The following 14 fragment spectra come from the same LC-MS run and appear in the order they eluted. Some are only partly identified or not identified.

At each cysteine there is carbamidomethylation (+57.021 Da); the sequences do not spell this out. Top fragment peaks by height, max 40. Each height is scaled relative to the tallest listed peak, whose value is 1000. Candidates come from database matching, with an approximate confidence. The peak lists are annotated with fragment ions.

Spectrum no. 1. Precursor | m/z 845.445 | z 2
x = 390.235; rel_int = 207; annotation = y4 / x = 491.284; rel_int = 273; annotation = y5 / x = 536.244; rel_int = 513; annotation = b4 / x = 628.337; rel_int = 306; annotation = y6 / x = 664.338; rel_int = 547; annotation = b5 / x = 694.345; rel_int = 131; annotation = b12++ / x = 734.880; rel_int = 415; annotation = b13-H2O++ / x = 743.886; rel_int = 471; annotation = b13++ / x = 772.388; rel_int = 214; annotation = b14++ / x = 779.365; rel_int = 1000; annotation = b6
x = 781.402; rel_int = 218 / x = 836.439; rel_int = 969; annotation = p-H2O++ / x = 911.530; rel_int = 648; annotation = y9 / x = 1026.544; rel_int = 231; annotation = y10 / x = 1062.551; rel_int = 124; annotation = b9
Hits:
#1 YRTDKN[Deamidated]GIIHTSVGK [99%]
Theoretical neutral mass: 1688.8846 Da | Intensity explained: 97% | Stretches of unproven order: Y1-D4, G7-I9

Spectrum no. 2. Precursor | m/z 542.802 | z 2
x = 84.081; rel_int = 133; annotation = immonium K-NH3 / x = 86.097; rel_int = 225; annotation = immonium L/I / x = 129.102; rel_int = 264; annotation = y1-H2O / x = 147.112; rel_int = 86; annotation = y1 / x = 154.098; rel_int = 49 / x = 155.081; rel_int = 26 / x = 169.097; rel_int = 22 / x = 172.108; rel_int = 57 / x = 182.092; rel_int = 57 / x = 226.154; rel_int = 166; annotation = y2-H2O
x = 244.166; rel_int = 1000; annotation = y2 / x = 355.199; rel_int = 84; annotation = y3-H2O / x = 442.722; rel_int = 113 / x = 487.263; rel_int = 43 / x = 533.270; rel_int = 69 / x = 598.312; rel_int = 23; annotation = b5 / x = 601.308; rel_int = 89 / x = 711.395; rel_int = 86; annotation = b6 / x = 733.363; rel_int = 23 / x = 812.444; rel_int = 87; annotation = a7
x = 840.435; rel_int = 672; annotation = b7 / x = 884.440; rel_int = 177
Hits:
#1 RPSAWIEPK picked at isotope +1 [99%]
Theoretical neutral mass: 1082.5873 Da | Intensity explained: 80% | Stretches of unproven order: R1-W5

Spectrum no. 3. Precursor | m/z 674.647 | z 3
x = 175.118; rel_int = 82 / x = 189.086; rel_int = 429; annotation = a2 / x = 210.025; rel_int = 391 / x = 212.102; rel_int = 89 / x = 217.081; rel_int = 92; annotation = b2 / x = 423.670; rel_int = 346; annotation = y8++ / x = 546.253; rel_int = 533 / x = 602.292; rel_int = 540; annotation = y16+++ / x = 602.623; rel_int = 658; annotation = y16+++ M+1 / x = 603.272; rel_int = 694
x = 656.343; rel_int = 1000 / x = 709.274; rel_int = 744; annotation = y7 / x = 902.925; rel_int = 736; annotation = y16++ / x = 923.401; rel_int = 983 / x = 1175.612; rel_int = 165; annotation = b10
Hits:
#1 SEPIRLTQYSHGAGCGCK picked at isotope +1 [60%]

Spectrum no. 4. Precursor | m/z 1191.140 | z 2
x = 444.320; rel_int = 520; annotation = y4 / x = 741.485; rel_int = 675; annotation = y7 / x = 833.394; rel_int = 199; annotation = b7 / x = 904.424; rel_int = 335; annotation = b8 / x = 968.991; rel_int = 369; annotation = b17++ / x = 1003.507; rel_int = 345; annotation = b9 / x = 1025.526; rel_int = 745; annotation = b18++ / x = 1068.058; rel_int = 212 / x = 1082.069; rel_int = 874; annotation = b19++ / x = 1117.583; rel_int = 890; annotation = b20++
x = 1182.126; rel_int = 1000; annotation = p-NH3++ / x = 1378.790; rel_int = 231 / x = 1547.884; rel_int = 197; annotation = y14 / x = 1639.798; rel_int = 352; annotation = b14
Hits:
#1 VYAAYHQAVNHKEQPTVILAK picked at isotope +1 [90%]
Theoretical neutral mass: 2379.2699 Da | Intensity explained: 94% | Stretches of unproven order: V1-Q7, N10-Q14, P15-V17

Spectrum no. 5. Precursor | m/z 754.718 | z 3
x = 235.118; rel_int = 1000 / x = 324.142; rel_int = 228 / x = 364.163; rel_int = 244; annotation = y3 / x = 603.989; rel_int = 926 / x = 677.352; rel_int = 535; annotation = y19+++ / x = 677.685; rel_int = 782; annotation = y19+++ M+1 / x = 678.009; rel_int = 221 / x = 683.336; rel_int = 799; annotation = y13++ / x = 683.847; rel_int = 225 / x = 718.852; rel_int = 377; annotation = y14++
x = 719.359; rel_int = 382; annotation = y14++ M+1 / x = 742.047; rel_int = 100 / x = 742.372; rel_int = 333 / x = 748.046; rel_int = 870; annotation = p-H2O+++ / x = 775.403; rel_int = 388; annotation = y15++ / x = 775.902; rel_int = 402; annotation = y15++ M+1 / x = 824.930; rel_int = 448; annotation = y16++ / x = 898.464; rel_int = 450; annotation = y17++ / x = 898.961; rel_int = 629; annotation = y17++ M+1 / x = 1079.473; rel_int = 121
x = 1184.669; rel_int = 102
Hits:
#1 ETPHFVLAPESGAARPVHCGK picked at isotope +2 [90%]
Theoretical neutral mass: 2259.1219 Da | Intensity explained: 66% | Stretches of unproven order: E1-T2, P3-H4, P9-H18, C19-K21

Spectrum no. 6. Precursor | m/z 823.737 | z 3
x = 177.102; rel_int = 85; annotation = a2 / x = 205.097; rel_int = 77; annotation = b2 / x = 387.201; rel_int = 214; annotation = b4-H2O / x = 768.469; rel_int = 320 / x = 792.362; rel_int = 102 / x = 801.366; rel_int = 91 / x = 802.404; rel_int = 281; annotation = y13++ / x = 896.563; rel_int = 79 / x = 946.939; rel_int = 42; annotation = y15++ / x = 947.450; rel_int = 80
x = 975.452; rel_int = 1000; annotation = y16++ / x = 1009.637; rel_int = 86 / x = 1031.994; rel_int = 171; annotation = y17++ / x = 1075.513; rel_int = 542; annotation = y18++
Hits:
#1 GFISIGCEPCTRPVLPNQHER picked at isotope +2 [90%]
Theoretical neutral mass: 2466.1896 Da | Intensity explained: 76% | Stretches of unproven order: G1-F2, C7-E8, P9-R21

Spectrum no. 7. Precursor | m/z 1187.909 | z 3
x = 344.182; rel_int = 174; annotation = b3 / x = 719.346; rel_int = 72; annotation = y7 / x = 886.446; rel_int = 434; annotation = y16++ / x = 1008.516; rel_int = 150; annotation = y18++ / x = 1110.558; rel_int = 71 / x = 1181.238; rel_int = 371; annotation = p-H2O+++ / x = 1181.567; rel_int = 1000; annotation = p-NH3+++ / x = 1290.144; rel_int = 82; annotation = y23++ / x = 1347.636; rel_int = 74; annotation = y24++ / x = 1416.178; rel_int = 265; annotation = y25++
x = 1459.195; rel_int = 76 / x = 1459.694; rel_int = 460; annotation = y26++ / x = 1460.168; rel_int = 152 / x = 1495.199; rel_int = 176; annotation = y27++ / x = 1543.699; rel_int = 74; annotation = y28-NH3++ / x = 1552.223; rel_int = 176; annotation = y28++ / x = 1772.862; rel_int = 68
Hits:
#1 TEILNASHDLN[Deamidated]YGDMIPEEERVVTISHGGYAK picked at isotope +2 [90%]
Theoretical neutral mass: 3558.6937 Da | Intensity explained: 91% | Stretches of unproven order: T1-I3, L10-D14, M15-I16, P17-I25, S26-K32

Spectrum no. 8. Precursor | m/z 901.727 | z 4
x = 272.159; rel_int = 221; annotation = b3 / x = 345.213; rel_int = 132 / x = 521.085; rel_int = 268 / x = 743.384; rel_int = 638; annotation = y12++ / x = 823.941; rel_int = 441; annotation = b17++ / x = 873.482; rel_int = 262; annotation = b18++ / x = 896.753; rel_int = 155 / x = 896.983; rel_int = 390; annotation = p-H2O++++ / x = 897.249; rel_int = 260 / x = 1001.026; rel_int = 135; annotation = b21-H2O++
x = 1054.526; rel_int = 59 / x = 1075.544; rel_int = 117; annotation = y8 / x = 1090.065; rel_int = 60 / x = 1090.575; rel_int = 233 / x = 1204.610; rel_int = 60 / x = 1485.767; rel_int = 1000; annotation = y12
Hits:
#1 TAVIKDGELHVQAGGGIVADSVPALEWEETINKR picked at isotope +1 [60%]

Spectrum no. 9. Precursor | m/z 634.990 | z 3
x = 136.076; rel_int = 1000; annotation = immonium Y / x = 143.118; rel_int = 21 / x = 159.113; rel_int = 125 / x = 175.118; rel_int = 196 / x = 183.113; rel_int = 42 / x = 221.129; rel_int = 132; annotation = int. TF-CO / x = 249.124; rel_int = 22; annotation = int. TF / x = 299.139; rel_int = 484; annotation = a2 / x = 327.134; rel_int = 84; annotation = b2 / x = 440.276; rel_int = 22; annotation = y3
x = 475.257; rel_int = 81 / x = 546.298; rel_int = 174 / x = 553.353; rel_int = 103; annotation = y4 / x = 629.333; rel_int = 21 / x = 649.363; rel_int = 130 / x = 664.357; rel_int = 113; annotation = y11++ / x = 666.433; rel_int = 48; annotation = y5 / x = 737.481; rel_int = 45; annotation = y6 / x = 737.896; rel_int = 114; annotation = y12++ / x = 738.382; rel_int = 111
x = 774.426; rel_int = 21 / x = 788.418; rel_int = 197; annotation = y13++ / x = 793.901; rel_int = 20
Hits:
#1 YYTFADEFQAILHRK picked at isotope +1 [99%]
Theoretical neutral mass: 1900.9472 Da | Intensity explained: 72% | Stretches of unproven order: A5-Q9, H13-K15

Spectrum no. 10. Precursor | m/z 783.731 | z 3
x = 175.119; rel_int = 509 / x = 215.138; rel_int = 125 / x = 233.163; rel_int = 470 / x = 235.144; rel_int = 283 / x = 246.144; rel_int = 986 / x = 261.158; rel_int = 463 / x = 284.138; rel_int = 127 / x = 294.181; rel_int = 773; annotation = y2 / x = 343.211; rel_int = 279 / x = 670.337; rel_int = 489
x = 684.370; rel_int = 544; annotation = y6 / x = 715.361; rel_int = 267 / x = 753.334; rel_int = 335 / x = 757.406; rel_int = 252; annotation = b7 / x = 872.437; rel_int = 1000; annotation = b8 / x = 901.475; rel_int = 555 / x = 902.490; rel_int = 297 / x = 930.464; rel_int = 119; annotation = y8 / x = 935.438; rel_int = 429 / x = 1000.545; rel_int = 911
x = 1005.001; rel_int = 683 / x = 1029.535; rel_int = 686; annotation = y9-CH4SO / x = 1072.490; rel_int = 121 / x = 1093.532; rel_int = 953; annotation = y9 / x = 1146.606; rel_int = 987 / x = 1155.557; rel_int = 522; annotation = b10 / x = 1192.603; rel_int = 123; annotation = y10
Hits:
#1 TKVDVDVDPWVYM[Oxidation]VGLGYKF picked at isotope +2 [85%]
#2 TKVDVDVDPWVYM[Oxidation]VGIGYKF picked at isotope +2 [5%]
Mass alone cannot separate the I and L versions.
Theoretical neutral mass: 2346.1606 Da | Intensity explained: 37% | Stretches of unproven order: T1-V7, P9-W10, M13-V14, G15-Y18, K19-F20

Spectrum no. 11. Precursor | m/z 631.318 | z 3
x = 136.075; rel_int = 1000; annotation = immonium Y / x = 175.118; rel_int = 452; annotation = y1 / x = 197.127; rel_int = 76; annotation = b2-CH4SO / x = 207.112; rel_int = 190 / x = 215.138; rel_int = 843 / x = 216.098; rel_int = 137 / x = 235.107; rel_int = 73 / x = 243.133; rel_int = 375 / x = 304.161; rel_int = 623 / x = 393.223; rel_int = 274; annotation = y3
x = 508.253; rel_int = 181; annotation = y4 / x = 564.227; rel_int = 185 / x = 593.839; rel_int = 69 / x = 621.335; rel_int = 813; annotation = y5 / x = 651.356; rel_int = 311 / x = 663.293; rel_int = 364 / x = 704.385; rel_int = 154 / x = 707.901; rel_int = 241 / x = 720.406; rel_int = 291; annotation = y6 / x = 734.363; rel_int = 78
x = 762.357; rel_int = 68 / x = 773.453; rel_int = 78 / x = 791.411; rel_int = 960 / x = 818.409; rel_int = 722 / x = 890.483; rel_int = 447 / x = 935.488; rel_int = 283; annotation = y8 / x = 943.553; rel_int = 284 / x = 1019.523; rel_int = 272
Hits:
#1 M[Oxidation]IVAGFSAYSQVLDFAR picked at isotope +1 [90%]
Theoretical neutral mass: 1889.9346 Da | Intensity explained: 34% | Stretches of unproven order: M1-Y9, S10-Q11, F15-A16

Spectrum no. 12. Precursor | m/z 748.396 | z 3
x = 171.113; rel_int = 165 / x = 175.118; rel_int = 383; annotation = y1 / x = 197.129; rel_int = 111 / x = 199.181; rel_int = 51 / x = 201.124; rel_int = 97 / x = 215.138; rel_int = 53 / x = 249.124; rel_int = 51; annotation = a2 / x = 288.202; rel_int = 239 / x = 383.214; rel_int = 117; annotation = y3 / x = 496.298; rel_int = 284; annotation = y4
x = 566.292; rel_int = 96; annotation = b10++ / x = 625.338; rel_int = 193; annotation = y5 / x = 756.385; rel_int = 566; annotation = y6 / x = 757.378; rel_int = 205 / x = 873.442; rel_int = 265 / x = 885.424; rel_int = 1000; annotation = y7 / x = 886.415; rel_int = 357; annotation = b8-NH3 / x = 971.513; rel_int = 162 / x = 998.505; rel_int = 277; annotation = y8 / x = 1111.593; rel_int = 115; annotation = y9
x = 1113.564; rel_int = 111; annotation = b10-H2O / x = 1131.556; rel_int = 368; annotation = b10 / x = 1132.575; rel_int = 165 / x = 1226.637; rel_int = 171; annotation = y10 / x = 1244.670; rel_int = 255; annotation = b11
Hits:
#1 EFQGKAELLDLLEMELAHR picked at isotope +1 [85%]
#2 DFQAKAELLDLLEMELAHR picked at isotope +1 [5%]
The evidence is split between these peptides.
Theoretical neutral mass: 2241.1464 Da | Intensity explained: 74% | Stretches of unproven order: E1-L9, A17-H18

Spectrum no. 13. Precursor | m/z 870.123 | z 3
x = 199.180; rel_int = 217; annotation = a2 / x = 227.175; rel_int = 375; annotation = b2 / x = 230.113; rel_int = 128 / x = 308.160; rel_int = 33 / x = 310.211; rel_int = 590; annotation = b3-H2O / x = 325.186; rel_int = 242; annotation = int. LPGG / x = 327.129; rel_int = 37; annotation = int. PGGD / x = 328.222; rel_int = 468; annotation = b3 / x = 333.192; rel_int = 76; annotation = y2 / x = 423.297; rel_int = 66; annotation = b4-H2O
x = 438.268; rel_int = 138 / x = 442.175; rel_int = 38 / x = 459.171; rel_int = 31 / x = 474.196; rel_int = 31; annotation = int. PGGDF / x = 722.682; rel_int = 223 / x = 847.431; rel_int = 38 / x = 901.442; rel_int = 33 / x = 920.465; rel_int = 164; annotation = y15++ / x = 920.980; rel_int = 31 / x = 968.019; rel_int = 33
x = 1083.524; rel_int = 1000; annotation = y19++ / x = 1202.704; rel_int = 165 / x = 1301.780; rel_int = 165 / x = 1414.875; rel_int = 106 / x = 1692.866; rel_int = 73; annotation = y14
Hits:
#1 LLTLPGGDFPVSLESEFRDSIWK picked at isotope +2 [90%]
Theoretical neutral mass: 2605.3428 Da | Intensity explained: 74% | Stretches of unproven order: P5-D8, P10-I21, W22-K23

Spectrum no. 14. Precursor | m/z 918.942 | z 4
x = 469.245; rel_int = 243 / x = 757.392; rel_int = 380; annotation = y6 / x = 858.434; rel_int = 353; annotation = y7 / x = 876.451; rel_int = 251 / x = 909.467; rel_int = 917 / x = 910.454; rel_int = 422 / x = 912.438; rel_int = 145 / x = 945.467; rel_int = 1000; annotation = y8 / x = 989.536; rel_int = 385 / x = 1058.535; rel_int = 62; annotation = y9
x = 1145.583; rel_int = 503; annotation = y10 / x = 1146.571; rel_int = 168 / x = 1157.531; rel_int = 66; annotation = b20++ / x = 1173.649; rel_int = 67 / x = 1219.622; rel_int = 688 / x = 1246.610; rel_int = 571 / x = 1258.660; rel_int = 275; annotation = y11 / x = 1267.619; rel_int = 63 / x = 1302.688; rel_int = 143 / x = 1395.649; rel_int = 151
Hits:
#1 VEDFWNQYYFGANHVLGDSAVLSLSTGLNYYK picked at isotope +2 [45%]
#2 VEDFWN[Deamidated]QYYFGANHVLGDSAVLSLSTGLNYYK picked at isotope +1 [5%]
#3 VEDFWNQYYFGAN[Deamidated]HVLGDSAVLSLSTGLNYYK picked at isotope +1 [5%]
A deamidated peptide is hard to tell from a heavier isotope of the unmodified one.

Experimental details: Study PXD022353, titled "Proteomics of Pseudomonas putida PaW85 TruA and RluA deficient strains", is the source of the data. Sample species: Pseudomonas putida KT2440. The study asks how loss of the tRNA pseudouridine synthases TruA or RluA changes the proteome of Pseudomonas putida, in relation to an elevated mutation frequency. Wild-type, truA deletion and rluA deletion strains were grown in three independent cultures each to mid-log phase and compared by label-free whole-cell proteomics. The sample: strain: PaW85 (KT2440 isogenic); material: whole cells; genotype: wild type; medium: M9 glucose + casamino acids; time: mid-log phase. Digestion: trypsin. The spectra were recorded on LTQ Orbitrap XL.